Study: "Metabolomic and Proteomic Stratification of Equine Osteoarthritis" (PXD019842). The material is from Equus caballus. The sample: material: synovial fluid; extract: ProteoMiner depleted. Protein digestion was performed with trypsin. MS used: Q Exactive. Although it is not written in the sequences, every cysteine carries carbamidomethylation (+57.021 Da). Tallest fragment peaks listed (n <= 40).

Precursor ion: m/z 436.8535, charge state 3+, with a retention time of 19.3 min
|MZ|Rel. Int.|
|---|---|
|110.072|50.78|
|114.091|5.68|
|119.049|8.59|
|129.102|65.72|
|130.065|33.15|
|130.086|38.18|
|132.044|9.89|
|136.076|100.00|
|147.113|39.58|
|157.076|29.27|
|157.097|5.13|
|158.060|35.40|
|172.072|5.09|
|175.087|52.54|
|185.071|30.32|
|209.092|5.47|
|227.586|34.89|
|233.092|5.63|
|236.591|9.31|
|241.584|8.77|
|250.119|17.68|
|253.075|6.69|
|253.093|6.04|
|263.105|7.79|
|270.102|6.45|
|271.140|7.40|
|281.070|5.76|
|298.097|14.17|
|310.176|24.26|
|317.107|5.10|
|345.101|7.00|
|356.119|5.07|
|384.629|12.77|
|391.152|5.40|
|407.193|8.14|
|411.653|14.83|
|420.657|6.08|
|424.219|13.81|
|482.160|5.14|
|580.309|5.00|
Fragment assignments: 136.076 imm(Y), 129.102 y1-H2O, 175.087 a1, 110.072 imm(H), 147.113 y1, 130.086 y1-NH3, 310.176 y2, 298.097 CH internal, 424.219 y3, 384.629 b6-H2O++, 241.584 b3-H2O++, 407.193 y3-NH3, 271.140 NGV internal, 345.101 b2-H2O, 270.102 CH-CO internal, 253.093 HD internal, 482.160 b3-H2O, 157.097 GV internal, 172.072 NG internal, 356.119 b5-H2O++, 580.309 y5
Top hit: W[Oxidation]CHDNGVNYK [very low, 35%]
Observed mass: 1307.539 Da